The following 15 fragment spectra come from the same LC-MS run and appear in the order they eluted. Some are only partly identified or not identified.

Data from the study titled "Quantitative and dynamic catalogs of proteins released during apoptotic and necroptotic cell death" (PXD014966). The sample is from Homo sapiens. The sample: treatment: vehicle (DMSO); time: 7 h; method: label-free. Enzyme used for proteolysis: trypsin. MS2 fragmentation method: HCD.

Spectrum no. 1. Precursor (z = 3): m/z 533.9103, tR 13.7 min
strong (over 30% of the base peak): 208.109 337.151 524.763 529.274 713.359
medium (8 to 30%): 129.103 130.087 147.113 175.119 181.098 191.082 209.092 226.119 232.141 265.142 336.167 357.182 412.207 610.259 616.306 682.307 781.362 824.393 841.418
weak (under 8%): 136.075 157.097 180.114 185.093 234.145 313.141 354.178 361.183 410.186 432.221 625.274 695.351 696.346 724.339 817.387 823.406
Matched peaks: [(147.113, "y1"), (234.145, "y2"), (682.307, "y6"), (410.186, "y7^2+"), (625.274, "b5"), (313.141, "b5^2+"), (724.339, "b6"), (781.362, "b7"), (610.259, "b11^2+"), (129.103, "y1-H2O"), (130.087, "y1-NH3"), (696.346, "a6")]
Peptide call: DRHESVGHGEDFSK
Certainty: 90%
Matched intensity: 13%; Backbone bonds with an ion: 7 of 13; Protein match: Mediator of RNA polymerase II transcription subunit 1 (MED1, Q15648); Residues: 584-597; Measured neutral mass: 1598.709 Da
Looks chimeric with: QPQPSPAEGR (2+), giving y1 175.119, b2 226.119, y2 232.141, b3 354.178, y3 361.183, y4 432.221, y5 529.274, y6 616.306, y7 713.359, y8 841.418

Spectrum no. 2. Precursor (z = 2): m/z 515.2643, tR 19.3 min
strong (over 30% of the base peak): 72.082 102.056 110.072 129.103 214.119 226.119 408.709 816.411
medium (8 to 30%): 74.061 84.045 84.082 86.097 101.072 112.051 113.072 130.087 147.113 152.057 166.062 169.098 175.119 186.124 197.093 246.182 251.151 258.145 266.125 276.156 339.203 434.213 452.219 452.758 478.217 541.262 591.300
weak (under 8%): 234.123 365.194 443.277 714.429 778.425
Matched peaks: [(147.113, "y1"), (276.156, "y2"), (478.217, "y4"), (591.300, "y5"), (816.411, "y7"), (408.709, "y7^2+"), (214.119, "b2"), (129.103, "y1-H2O"), (130.087, "y1-NH3"), (258.145, "y2-H2O"), (197.093, "b2-NH3"), (186.124, "a2"), (226.119, "internal PQ"), (339.203, "internal PQI"), (541.262, "internal PQISD"), (72.082, "V immonium"), (84.045, "E-H2O immonium"), (84.082, "K-NH3 immonium"), (86.097, "L/I immonium"), (101.072, "Q immonium"), (102.056, "E immonium")]
Peptide call: VNPQISDEK
Certainty: 99%
Matched intensity: 70%; Backbone bonds with an ion: 5 of 8; Protein match: DNA (cytosine-5)-methyltransferase 1 (DNMT1, P26358); Residues: 307-315; Measured neutral mass: 1028.514 Da

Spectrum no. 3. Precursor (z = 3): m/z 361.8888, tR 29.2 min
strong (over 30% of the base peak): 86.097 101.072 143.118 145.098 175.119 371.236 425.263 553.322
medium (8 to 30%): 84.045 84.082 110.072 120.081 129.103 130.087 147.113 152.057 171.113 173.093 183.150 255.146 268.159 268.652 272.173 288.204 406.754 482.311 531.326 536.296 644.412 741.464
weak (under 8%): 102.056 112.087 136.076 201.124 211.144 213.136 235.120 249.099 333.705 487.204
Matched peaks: [(147.113, "y1"), (531.326, "y4"), (644.412, "y5"), (741.464, "y6"), (371.236, "y6^2+"), (406.754, "y7^2+"), (173.093, "b2"), (129.103, "y1-H2O"), (130.087, "y1-NH3"), (145.098, "a2"), (84.045, "E-H2O immonium"), (84.082, "K-NH3 immonium"), (86.097, "L/I immonium"), (102.056, "E immonium"), (112.087, "R-NH3 immonium")]
Peptide call: TAVAPIERVK
Certainty: 99%
Matched intensity: 41%; Backbone bonds with an ion: 6 of 9; Measured neutral mass: 1082.645 Da

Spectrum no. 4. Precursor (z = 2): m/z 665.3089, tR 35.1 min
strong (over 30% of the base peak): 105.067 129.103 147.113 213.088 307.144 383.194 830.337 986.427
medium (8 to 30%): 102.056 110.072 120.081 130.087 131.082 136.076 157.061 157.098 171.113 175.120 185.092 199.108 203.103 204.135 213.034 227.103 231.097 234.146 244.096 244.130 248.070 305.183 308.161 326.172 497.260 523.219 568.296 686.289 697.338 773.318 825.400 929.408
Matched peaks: [(147.113, "y1"), (307.144, "y2"), (523.219, "y4"), (686.289, "y5"), (773.318, "y6"), (830.337, "y7"), (929.408, "y8"), (986.427, "y9"), (231.097, "b2"), (129.103, "y1-H2O"), (130.087, "y1-NH3"), (213.088, "b2-H2O"), (326.172, "b3-H2O"), (383.194, "b4-H2O"), (102.056, "a1"), (203.103, "a2"), (157.098, "internal GV"), (171.113, "internal IG"), (244.130, "internal VGS"), (136.076, "Y immonium")]
Peptide call: ETIGVGSYSEC(cam)K
Certainty: 90%
Matched intensity: 61%; Backbone bonds with an ion: 9 of 11; Protein match: Ribosomal protein S6 kinase alpha-1 (RPS6KA1, Q15418); Residues: 422-433; Measured neutral mass: 1328.603 Da

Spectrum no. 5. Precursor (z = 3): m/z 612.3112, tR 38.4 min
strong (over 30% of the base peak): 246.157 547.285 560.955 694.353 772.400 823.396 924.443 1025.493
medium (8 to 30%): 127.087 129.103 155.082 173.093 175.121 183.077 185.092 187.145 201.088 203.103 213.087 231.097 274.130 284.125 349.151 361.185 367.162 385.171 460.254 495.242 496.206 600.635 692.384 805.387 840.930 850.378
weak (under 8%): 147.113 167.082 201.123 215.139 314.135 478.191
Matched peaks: [(175.121, "y1"), (692.384, "y11^2+"), (772.400, "y12^2+"), (840.930, "y13^2+"), (560.955, "y13^3+"), (155.082, "b2"), (274.130, "b3-H2O"), (127.087, "a2")]
Peptide call: GPHC(cam)ERPLTQEELLR
Certainty: 90%
Matched intensity: 23%; Backbone bonds with an ion: 4 of 14; Protein match: Vacuolar protein sorting-associated protein 72 homolog (VPS72, Q15906); Residues: 160-174; Measured neutral mass: 1833.912 Da
Looks chimeric with: EATTEFSVDAR (2+), giving b2 201.088, y2 246.157, y3 361.185, y4 460.254, y5 547.285, y6 694.353, y7 823.396, y8 924.443, y9 1025.493

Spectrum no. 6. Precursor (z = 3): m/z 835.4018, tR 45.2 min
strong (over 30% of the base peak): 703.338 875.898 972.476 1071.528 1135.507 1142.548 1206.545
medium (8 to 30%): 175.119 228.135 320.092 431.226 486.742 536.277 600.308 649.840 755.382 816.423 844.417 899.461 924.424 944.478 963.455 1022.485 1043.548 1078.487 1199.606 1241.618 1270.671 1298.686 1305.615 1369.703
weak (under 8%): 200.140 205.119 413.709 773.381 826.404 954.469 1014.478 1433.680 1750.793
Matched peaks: [(175.119, "y1"), (703.338, "y6"), (816.423, "y7"), (963.455, "y8"), (1078.487, "y9"), (1135.507, "y10"), (1206.545, "y11"), (1305.615, "y12"), (1433.680, "y13"), (773.381, "b7"), (844.417, "b8"), (972.476, "b9"), (486.742, "b9^2+"), (536.277, "b10^2+"), (1199.606, "b11"), (600.308, "b11^2+"), (649.840, "b12^2+"), (1369.703, "b13"), (899.461, "y8-CH4SO"), (1142.548, "y11-CH4SO"), (1241.618, "y12-CH4SO"), (826.404, "b8-H2O"), (413.709, "b8-H2O^2+"), (954.469, "b9-H2O"), (944.478, "a9"), (200.140, "internal QV-CO"), (228.135, "internal QV"), (320.092, "internal GDM(ox)")]
Peptide call: EIRESTGAQVQVAGDM(ox)LPNSTER
Certainty: 90%
Matched intensity: 76%; Backbone bonds with an ion: 12 of 22; Measured neutral mass: 2503.184 Da

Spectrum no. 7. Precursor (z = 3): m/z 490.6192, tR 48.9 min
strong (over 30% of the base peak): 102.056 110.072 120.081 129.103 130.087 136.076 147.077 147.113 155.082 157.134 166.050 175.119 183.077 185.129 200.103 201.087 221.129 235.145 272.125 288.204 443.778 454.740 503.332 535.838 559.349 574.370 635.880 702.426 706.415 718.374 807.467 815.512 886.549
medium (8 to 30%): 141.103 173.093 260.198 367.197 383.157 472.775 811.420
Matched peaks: [(147.113, "y1"), (503.332, "y4"), (574.370, "y5"), (702.426, "y6"), (815.512, "y7"), (886.549, "y8"), (443.778, "y8^2+"), (535.838, "y10^2+"), (635.880, "y12^2+"), (200.103, "b2"), (129.103, "y1-H2O"), (130.087, "y1-NH3"), (183.077, "b2-NH3"), (383.157, "b4-NH3"), (272.125, "internal AEA"), (102.056, "E immonium")]
Peptide call: AQAEALALQASLRK
Certainty: 99%
Matched intensity: 49%; Backbone bonds with an ion: 8 of 13; Protein match: Transforming acidic coiled-coil-containing protein 3 (TACC3, Q9Y6A5); Residues: 789-802; Measured neutral mass: 1468.836 Da

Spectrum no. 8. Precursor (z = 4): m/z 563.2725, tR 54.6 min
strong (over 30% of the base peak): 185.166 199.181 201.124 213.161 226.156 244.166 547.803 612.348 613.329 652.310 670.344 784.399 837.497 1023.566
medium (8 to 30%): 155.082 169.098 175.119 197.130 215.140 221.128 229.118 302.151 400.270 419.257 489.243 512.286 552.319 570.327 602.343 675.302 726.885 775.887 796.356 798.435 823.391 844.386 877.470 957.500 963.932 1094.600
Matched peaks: [(652.310, "y13^2+"), (796.356, "y15^2+"), (963.932, "y18^2+"), (675.302, "y19^3+"), (199.181, "a2")]
Peptide call: IIPGFMC(cam)QGGDFTRHNGTGGK
Certainty: 60%
Other possibilities: something unlisted (prob. 40%)
Measured neutral mass: 2249.061 Da
Looks chimeric with: VLAGQTLDINMAGEPKPDRPK (4+), giving b2 213.161, y2 244.166, b6 570.327, y5 612.348, b8 798.435, y7 837.497, y10 1094.600

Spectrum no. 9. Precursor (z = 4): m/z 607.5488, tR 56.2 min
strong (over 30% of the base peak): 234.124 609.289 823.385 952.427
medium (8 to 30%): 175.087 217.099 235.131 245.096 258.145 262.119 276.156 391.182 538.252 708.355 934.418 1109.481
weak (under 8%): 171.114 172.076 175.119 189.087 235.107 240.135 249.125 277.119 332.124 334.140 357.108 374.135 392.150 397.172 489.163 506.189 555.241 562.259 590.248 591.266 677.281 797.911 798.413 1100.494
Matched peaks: [(175.119, "y1"), (797.911, "y14^2+"), (171.114, "b2"), (258.145, "b3"), (240.135, "b3-H2O"), (798.413, "y14^2+ isotope")]
Peptide call: GLSEDTTEETLKESFDGSVRAR
Certainty: 60%
Other possibilities: something unlisted (prob. 40%)
Measured neutral mass: 2426.166 Da
Looks chimeric with: NFEDVAFDEK (2+), giving b2 262.119, y2 276.156, y3 391.182, b4 506.189, y4 538.252, y5 609.289, y6 708.355, y7 823.385, y8 952.427

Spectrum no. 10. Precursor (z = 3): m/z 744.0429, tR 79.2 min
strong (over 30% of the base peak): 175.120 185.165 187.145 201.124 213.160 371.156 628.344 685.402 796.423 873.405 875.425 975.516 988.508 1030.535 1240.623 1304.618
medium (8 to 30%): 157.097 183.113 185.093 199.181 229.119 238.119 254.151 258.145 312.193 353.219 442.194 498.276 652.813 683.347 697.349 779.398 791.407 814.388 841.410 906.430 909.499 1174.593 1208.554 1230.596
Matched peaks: -
Peptide call: none found
Measured neutral mass: 2229.107 Da

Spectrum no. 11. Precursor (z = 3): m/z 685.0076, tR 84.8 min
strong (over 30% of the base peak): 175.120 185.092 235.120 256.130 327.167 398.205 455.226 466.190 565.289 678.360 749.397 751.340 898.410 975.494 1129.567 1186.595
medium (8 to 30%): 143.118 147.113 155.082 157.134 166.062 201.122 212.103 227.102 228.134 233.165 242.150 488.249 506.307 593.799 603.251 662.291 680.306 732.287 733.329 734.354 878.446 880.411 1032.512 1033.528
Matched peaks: [(175.120, "y1"), (506.307, "y4"), (678.360, "y6"), (749.397, "y7"), (878.446, "y8"), (975.494, "y9"), (488.249, "y9^2+"), (1032.512, "y10"), (1129.567, "y11"), (565.289, "y11^2+"), (1186.595, "y12"), (593.799, "y12^2+"), (185.092, "b2"), (256.130, "b3"), (327.167, "b4"), (398.205, "b5"), (455.226, "b6"), (734.354, "y17-H2O^2+"), (228.134, "a3"), (155.082, "internal GP"), (212.103, "internal GPG"), (227.102, "internal PE"), (242.150, "internal AGL")]
Peptide call: (ac)-AAAAAGLGGGGAGPGPEAGDFLAR
Certainty: 99%
Matched intensity: 68%; Backbone bonds with an ion: 14 of 23; Protein match: 40-kDa huntingtin-associated protein (F8A1, P23610); Residues: 2-25; Measured neutral mass: 2052.001 Da

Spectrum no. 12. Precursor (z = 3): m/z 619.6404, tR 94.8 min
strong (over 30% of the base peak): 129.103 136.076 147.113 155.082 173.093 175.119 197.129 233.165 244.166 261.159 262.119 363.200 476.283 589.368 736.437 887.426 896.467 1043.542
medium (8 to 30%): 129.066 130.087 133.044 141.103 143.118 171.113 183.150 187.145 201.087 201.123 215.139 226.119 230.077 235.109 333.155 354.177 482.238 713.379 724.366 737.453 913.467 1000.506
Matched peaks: [(175.119, "y1"), (363.200, "y3"), (476.283, "y4"), (589.368, "y5"), (736.437, "y6"), (896.467, "y7"), (1043.542, "y8"), (262.119, "b2"), (333.155, "b3"), (226.119, "internal APG"), (354.177, "internal PGAQ"), (482.238, "internal PGAQQ"), (133.044, "C(cam) immonium")]
Peptide call: FNAPGAQQFC(cam)FLLSTR
Certainty: 99%
Matched intensity: 45%; Backbone bonds with an ion: 9 of 15; Measured neutral mass: 1855.899 Da
Looks chimeric with: KIEIGDGAELTAEFLYDEVHPK (4+), giving y1 147.113, y2 244.166, b7 713.379, y6 724.366, y7 887.426, b9 913.467, y8 1000.506

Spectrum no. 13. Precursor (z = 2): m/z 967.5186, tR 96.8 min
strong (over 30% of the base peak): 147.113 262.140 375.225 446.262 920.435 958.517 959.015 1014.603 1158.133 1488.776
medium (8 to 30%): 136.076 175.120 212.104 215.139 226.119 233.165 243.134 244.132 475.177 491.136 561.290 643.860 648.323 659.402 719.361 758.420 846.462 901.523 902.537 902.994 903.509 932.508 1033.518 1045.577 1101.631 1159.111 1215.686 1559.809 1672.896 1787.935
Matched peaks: [(147.113, "y1"), (262.140, "y2"), (375.225, "y3"), (446.262, "y4"), (561.290, "y5"), (648.323, "y6"), (719.361, "y7"), (920.435, "y9"), (1033.518, "y10"), (846.462, "y15^2+"), (902.994, "y16^2+"), (243.134, "b2"), (901.523, "b7"), (1014.603, "b8"), (1101.631, "b9"), (1215.686, "b10"), (643.860, "b11^2+"), (1488.776, "b13"), (1559.809, "b14"), (1672.896, "b15"), (1787.935, "b16"), (244.132, "y2-H2O"), (215.139, "a2"), (958.517, "parent-H2O^2+"), (959.015, "parent-H2O^2+ isotope")]
Peptide call: EIFLRELISNASDALDK
Certainty: 99%
Matched intensity: 76%; Backbone bonds with an ion: 12 of 16; Measured neutral mass: 1933.023 Da

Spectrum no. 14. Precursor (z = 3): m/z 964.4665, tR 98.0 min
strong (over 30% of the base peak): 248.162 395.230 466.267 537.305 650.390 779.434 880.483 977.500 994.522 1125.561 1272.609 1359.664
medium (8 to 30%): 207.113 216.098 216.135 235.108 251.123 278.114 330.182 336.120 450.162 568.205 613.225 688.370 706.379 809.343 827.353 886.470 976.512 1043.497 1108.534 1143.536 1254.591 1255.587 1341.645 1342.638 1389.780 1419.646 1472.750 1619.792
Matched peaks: [(248.162, "y2"), (395.230, "y3"), (466.267, "y4"), (537.305, "y5"), (650.390, "y6"), (779.434, "y7"), (880.483, "y8"), (994.522, "y9"), (1125.561, "y10"), (1359.664, "y12"), (1472.750, "y13"), (336.120, "b3"), (450.162, "b4"), (613.225, "b5"), (827.353, "b7"), (1143.536, "b10"), (1419.646, "b12"), (976.512, "y9-H2O"), (977.500, "y9-NH3"), (1108.534, "y10-NH3"), (1341.645, "y12-H2O"), (1342.638, "y12-NH3"), (809.343, "b7-H2O"), (207.113, "internal SF-CO"), (216.098, "internal NT"), (216.135, "internal SK"), (235.108, "internal SF"), (278.114, "internal YN")]
Peptide call: DGYNYTLSKTEFLSFMNTELAAFTK
Certainty: 99%
Matched intensity: 78%; Backbone bonds with an ion: 16 of 24; Protein match: Protein S100-A11 (S100A11, P31949); Residues: 28-52; Measured neutral mass: 2890.378 Da

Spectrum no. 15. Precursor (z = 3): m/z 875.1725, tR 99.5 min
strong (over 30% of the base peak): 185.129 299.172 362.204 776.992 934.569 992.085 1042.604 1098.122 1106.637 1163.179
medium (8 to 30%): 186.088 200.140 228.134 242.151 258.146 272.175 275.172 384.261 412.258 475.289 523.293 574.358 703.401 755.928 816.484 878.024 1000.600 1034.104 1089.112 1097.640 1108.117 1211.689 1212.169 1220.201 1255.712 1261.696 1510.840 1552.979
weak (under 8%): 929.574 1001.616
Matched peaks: [(275.172, "y2"), (362.204, "y3"), (475.289, "y4"), (574.358, "y5"), (703.401, "y6"), (816.484, "y7"), (929.574, "y8"), (1000.600, "y9"), (1552.979, "y14"), (776.992, "y14^2+"), (878.024, "y16^2+"), (934.569, "y17^2+"), (992.085, "y18^2+"), (1042.604, "y19^2+"), (1106.637, "y20^2+"), (1163.179, "y21^2+"), (1220.201, "y22^2+"), (1255.712, "y23^2+"), (185.129, "b2"), (299.172, "b3"), (412.258, "b4"), (1510.840, "b14"), (755.928, "b14^2+"), (258.146, "y2-NH3"), (1034.104, "y19-NH3^2+"), (1097.640, "y20-H2O^2+"), (1098.122, "y20-NH3^2+"), (1211.689, "y22-NH3^2+"), (523.293, "b5-NH3"), (384.261, "a4"), (186.088, "internal AN"), (200.140, "internal NL-CO"), (228.134, "internal NL"), (242.151, "internal LQ")]
Peptide call: IANLQTDLSDGLRLIALLEVLSQK
Certainty: 99%
Matched intensity: 94%; Backbone bonds with an ion: 18 of 23; Protein match: Filamin-A (FLNA, P21333); Residues: 64-87; Measured neutral mass: 2622.496 Da